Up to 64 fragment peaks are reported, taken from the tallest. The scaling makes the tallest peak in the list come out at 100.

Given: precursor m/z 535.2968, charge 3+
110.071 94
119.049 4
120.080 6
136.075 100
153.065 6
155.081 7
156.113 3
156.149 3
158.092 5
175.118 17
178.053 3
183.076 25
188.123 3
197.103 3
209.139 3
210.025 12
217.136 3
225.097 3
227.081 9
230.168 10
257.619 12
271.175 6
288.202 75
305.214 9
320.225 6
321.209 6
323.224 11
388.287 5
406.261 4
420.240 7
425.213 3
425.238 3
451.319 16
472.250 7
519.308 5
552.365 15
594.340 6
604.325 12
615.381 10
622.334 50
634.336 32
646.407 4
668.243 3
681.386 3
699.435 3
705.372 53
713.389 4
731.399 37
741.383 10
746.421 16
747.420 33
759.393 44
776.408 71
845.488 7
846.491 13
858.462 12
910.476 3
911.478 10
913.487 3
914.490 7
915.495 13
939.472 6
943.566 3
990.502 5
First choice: [+304.2071]-TESHVMLVDLR
Conf.: 99%
Calculated mass: 1602.8724 Da
Precursor mass error: -2.4 ppm
Matched intensity: 42%
Bonds covered: 7 of 10
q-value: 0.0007
Order not shown by the fragments: E2-S3, L7-D9
Fragment ions:
110.071	imm(H)
158.092	y1-NH3
175.118	y1
271.175	y2-NH3
288.202	y2
305.214	whole tag
406.261	b1
594.340	a3
604.325	b3-H2O
615.381	y5
622.334	b3
731.399	a4
741.383	b4-H2O
746.421	y6
759.393	b4
845.488	y7
858.462	b5

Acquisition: Protein cleavage by trypsin. Data were collected on Orbitrap Exploris 480. The software merged each recognised isotope cluster into one peak at charge 1.